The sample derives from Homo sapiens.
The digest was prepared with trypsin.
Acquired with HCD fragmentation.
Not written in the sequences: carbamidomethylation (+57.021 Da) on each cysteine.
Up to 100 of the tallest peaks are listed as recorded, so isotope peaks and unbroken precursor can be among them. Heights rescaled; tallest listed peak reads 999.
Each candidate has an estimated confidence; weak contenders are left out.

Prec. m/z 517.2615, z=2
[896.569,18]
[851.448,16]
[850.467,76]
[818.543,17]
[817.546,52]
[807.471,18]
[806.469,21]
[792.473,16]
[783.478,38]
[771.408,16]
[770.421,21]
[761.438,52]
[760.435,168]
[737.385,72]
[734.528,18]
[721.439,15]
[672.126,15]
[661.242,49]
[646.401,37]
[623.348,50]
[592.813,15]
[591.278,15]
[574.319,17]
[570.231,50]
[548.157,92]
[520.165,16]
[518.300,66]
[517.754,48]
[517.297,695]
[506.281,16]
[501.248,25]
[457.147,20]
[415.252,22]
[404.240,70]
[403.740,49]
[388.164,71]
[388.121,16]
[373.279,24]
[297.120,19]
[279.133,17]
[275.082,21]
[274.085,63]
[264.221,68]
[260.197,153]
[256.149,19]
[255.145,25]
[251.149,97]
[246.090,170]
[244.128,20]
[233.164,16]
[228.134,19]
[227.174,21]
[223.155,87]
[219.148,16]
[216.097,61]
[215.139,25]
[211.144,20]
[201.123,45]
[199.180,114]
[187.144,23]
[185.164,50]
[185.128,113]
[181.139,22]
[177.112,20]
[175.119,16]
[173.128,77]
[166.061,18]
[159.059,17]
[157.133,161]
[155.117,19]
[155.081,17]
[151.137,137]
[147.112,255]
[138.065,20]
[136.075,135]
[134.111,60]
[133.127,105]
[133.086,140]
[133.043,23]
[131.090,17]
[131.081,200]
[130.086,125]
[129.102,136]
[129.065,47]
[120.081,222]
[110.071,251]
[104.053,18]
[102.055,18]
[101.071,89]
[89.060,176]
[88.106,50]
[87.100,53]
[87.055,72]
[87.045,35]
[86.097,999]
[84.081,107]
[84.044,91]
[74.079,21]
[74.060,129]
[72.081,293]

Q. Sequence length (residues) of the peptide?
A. Residue count: 8.

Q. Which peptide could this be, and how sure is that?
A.
1) (+42.01)-ACNCLLLK: secure

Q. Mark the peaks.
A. imm K-NH3 84.081; imm L/I 86.097; imm N 87.055; imm L/I isotope 87.100; y1-H2O 129.102; y1-NH3 130.086; y1-NH3 isotope 131.090; imm C(cam) 133.043; y1 147.112; a2 246.090; y2 260.197; b2 274.085; y3 373.279; int NCL 388.164; int NCLL 501.248; a4 520.165; b4 548.157; y5 646.401; b5 661.242; y6 760.435; y6 isotope 761.438

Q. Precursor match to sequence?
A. The error is -1.1 ppm relative to the theoretical m/z of 517.2621.

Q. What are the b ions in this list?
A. b2, b4 and b5.